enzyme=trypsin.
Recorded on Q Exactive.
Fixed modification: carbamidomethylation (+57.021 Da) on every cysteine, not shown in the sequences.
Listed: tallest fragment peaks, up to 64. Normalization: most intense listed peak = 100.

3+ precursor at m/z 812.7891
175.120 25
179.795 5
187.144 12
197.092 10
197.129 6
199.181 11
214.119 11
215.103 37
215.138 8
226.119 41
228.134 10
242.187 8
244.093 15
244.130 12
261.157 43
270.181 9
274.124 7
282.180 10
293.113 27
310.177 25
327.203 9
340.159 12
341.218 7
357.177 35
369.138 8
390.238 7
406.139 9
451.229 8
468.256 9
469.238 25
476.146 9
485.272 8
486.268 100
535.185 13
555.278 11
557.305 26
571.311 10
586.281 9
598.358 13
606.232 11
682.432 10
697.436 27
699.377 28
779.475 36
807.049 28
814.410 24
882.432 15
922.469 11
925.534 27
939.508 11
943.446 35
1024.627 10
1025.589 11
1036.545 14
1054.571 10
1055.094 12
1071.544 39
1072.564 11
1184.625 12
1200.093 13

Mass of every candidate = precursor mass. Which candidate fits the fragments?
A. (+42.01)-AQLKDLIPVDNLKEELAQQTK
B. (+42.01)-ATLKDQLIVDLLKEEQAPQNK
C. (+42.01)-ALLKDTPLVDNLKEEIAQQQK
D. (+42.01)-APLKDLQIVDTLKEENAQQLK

B, that is, (+42.01)-ATLKDQLIVDLLKEEQAPQNK. How many b and y ions match? 0 for A, 12 for B, 0 for C and 0 for D.

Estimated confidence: 99%
Fragment annotation: {"187.144": "internal TL-CO", "197.092": "b2-H2O", "197.129": "internal TL-H2O", "215.103": "b2", "215.138": "internal TL", "226.119": "internal PQ", "242.187": "internal LK", "244.093": "internal DQ", "244.130": "y2-NH3", "261.157": "y2", "310.177": "b3-H2O", "357.177": "internal DQL", "468.256": "y4-H2O", "469.238": "y4-NH3", "485.272": "internal LKDQ", "486.268": "y4", "557.305": "y5", "571.311": "b5", "699.377": "b6", "814.410": "y7", "925.534": "b8", "943.446": "y8", "1055.094": "y18²⁺", "1071.544": "y9", "1184.625": "y10"}